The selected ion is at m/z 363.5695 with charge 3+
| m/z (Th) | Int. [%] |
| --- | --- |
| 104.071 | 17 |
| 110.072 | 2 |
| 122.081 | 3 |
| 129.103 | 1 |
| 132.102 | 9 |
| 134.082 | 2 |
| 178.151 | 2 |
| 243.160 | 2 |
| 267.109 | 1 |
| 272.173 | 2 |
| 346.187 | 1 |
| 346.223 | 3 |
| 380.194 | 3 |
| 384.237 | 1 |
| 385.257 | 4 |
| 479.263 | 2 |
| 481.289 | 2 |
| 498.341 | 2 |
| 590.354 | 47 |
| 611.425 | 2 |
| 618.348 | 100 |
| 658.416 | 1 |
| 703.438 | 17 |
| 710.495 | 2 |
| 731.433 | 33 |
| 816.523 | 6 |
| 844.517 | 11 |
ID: VRQPHILLL, probable, 95%
Molecular formula: C51H89N15O11; Precursor neutral mass: 1087.687 Da; Residues whose order the peaks leave open: V1-Q3
Peak assignments: immonium H (110.072), y1+ (132.102), b3+ (384.237), b4+ (481.289), a5+ (590.354), b5+ (618.348), a6+ (703.438), b6+ (731.433), a7+ (816.523), b7+ (844.517)
Likely also present: IEHVIIPRI, 3+, precursor 363.90. Ions: b3+ (380.194), y3+ (385.257), b4+ (479.263), y4+ (498.341), y5+ (611.425), y6+ (710.495)

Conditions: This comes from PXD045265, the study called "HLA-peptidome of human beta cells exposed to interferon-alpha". The origin of the sample is Homo sapiens. Peptides analyzed as is, no protease digest. What were the spectra measured on? Q Exactive HF.